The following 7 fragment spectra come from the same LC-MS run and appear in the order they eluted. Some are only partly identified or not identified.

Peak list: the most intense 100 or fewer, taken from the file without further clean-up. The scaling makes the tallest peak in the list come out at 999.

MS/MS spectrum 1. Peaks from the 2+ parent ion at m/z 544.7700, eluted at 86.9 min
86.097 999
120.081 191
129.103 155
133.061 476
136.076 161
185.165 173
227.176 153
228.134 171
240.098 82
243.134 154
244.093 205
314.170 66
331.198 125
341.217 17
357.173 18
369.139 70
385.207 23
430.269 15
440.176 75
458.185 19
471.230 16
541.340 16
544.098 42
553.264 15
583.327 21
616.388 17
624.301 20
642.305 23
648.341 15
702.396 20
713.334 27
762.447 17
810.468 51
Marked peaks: 133.061 -> y1 +N | 458.185 -> b4 | 642.305 -> b6 +LA | 713.334 -> b7 +A | 244.093 -> y2-H2O | 357.173 -> y3-H2O | 240.098 -> b2-H2O | 369.139 -> b3-H2O | 440.176 -> b4-H2O | 553.264 -> b5-H2O | 624.301 -> b6-H2O | 243.134 -> internal LE | 314.170 -> internal EAL | 385.207 -> internal EALA | 86.097 -> imm L/I
Putative peptide: EQEALAALEN as its M+1 isotope - 85%
Modified residues: none

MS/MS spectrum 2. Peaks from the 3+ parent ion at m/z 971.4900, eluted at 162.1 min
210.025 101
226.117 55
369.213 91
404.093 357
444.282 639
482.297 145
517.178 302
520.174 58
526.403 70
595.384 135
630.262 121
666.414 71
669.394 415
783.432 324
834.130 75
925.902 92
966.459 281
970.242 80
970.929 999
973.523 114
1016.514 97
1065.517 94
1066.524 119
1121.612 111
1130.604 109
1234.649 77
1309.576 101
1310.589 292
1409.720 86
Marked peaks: no assignments
Putative peptide: no confident match
Seems to contain ions of: APSLIIAPDGSVLFEC(+57.02)IC(+57.02)NANPQPTVK (3+), giving 369.213 -> b4 | 444.282 -> y4 | 482.297 -> b5 | 595.384 -> b6 | 666.414 -> b7 | 669.394 -> y6 | 783.432 -> y7

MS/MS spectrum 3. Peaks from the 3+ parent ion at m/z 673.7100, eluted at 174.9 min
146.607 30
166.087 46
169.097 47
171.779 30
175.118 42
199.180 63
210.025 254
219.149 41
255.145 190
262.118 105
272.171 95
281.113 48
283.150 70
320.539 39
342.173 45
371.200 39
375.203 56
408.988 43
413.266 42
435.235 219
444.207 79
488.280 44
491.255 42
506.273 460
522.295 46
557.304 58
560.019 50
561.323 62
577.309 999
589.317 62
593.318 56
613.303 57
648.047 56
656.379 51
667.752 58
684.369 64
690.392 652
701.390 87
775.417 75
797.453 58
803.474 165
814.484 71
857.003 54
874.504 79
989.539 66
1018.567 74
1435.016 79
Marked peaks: 175.118 -> y1 +R | 272.171 -> y2 +P | 435.235 -> y3 +Y | 506.273 -> y4 +A | 577.309 -> y5 +A | 690.392 -> y6 +I | 803.474 -> y7 +L | 874.504 -> y8 +A | 989.539 -> y9 +D | 701.390 -> b6 | 814.484 -> b7 +L | 255.145 -> y2-NH3 | 684.369 -> b6-NH3 | 797.453 -> b7-NH3 | 219.149 -> a2 | 262.118 -> internal FN
Putative peptide: VFNNLILGSADALIAAYPR as its M+1 isotope - 90%
Modified residues: none

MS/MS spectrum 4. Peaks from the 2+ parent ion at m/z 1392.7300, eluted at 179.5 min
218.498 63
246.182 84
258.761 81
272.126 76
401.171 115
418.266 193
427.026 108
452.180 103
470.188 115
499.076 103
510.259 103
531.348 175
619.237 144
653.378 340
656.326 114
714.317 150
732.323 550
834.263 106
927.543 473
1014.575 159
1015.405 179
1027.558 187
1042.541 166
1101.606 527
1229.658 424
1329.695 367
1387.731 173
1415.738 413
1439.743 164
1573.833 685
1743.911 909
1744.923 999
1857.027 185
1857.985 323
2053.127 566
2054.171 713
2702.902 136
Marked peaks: no assignments
Putative peptide: no reliable match

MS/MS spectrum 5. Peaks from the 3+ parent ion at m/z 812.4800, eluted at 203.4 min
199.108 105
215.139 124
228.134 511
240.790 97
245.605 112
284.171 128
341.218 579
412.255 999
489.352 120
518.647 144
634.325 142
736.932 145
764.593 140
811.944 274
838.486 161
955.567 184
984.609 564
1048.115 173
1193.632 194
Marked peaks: no assignments
Putative peptide: unidentified

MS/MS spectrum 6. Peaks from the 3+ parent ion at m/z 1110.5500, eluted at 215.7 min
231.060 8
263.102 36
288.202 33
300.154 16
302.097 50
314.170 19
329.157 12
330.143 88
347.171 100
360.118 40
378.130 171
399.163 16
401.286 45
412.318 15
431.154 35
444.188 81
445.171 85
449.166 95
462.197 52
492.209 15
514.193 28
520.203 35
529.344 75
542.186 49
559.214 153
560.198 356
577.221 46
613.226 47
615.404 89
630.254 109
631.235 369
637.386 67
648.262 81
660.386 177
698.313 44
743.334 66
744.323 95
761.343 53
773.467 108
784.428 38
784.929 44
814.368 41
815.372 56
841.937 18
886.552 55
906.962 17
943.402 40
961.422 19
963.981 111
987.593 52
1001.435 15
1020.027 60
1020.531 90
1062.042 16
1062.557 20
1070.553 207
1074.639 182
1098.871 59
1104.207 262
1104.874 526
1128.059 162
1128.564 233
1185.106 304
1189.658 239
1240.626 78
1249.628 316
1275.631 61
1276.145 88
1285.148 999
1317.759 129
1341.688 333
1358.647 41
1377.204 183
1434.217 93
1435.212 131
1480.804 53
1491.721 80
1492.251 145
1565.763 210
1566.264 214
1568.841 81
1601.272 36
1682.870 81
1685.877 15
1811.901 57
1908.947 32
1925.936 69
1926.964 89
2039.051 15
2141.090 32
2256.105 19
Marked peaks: no assignments
Putative peptide: none found

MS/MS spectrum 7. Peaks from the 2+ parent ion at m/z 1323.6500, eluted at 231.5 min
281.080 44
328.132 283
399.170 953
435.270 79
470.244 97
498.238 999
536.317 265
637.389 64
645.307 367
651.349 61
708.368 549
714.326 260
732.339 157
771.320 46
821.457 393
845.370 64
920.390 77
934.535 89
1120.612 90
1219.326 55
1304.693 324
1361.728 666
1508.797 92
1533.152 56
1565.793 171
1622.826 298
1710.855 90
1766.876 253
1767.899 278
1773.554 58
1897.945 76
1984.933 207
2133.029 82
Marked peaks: 435.270 -> y3 +FIR | 536.317 -> y4 +T | 651.349 -> y5 +D | 708.368 -> y6 +G | 821.457 -> y7 +L | 934.535 -> y8 +I | 1120.612 -> y9 +W | 1304.693 -> y11 +PS | 1361.728 -> y12 +G | 1508.797 -> y13 +F | 1565.793 -> y14 +G | 1622.826 -> y15 +G | 1766.876 -> y17 +GS | 1897.945 -> y18 +M | 1984.933 -> y19 +S
Putative peptide: C(+57.02)ALAVFSMGSGGFGPSWILGDTFIR - 99%
Modified residues: carbamidomethylation on C1 | Mass error: +3.2 ppm | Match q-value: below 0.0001

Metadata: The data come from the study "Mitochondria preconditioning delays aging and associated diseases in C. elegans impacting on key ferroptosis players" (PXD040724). Sample origin: Caenorhabditis elegans. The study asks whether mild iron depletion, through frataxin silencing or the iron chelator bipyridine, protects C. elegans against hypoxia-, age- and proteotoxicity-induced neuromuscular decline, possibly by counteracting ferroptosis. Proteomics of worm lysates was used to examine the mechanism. Sample details: material: whole worms; extract: tryptic digest of worm lysate. Cleaved with trypsin. Instrument used: Q Exactive.